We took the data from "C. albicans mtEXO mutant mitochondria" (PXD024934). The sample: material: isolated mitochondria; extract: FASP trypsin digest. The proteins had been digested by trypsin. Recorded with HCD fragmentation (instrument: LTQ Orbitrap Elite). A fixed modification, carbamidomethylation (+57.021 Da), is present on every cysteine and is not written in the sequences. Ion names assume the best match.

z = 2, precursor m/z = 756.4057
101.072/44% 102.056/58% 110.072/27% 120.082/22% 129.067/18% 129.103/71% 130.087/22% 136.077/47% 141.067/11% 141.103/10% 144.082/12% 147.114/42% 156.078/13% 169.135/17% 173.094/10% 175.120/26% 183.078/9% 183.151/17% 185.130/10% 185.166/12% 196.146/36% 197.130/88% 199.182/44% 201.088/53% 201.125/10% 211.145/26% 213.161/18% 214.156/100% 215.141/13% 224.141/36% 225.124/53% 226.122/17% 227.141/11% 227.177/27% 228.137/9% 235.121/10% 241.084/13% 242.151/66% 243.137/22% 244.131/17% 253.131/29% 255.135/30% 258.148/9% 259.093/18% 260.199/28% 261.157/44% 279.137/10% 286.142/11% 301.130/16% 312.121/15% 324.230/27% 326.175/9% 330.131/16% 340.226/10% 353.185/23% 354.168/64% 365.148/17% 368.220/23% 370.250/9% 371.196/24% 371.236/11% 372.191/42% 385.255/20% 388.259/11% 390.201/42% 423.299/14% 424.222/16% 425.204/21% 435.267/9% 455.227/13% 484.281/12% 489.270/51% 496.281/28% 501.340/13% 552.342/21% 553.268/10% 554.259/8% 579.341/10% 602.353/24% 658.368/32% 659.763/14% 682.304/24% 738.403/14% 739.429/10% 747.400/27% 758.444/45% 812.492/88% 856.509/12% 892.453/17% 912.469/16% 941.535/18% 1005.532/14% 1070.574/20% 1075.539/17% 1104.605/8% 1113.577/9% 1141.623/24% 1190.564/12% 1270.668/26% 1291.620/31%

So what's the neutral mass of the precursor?
Taking the proton mass 1.00728 off the m/z and then multiplying by 2 gives 1510.797 Da.

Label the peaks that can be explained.
ion	m/z
y1 +K	147.114
y2 +N	261.157
y3 +E	390.201
y4 +V	489.270
y5 +L	602.353
y7 +PL	812.492
y8 +E	941.535
y9 +E	1070.574
y10 +A	1141.623
y11 +E	1270.668
b2 +QL	242.151
b3 +E	371.196
y1-H2O	129.103
y1-NH3	130.087
y2-NH3	244.131
y3-H2O	372.191
b2-H2O	224.141
b2-NH3	225.124
b3-H2O	353.185
b3-NH3	354.168
b4-H2O	424.222
b4-NH3	425.204
b5-H2O	553.268
b6-H2O	682.304
b8-H2O	892.453
b9-H2O	1005.532
b10-H2O	1104.605
a1	101.072
a2	214.156
precursor-H2O 2+	747.400
int(EA-CO)	173.094
int(EA-H2O)	183.078
int(PL-CO)	183.151
int(LV-CO)	185.166
int(LL-CO)	199.182
int(EA)	201.088
int(PL)	211.145
int(LV)	213.161
int(LE-CO)	215.141
int(LL)	227.177
int(EE-H2O)	241.084
int(LE)	243.137
int(EE)	259.093
int(EAE-H2O)	312.121
int(PLL)	324.230
int(EAE)	330.131
int(PLLV)	423.299
int(PLLVE)	552.342
imm E	102.056

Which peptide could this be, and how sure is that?
QLEAEEPLLVENK
Match probability: 99%

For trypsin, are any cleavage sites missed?
No, none.

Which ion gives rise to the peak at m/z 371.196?
The peak at m/z 371.196 belongs to b3, i.e. the first 3 residues (QLE), charge 1+.

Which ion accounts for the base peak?
The peak at m/z 214.156 is a2: the first 2 residues (QL), charge 1+, minus CO.